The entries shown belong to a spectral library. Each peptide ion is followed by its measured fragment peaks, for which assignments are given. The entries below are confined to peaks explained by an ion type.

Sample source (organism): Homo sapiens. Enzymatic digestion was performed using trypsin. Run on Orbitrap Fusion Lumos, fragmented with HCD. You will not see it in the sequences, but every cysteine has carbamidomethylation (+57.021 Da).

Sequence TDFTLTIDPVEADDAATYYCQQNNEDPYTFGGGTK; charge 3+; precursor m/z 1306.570
120.081 8 immonium F
136.076 18 immonium Y
147.113 6 y1
197.128 7 internal PV
215.139 6 internal TL
217.082 7 b2
248.160 6 y2
305.183 7 y3
326.172 8 internal IDP
344.197 6 y4-H2O
362.204 16 y4
364.150 10 b3
419.226 69 y5
447.188 25 b4-H2O
465.198 14 b4
512.236 12 internal PVEAD
560.272 25 b5-H2O
566.294 33 y6
578.282 10 b5
627.261 11 internal PVEADD
661.320 25 b6-H2O
667.342 34 y7
679.328 11 b6
774.403 16 b7-H2O
792.417 6 b7
812.388 7 y8-H2O
927.458 100 y9
1042.489 27 y10
1171.535 12 y11
1172.535 15 y11 13C
1285.571 13 y12
1399.614 14 y13
1400.616 19 y13 13C
1527.665 8 y14
Match confidence: 99%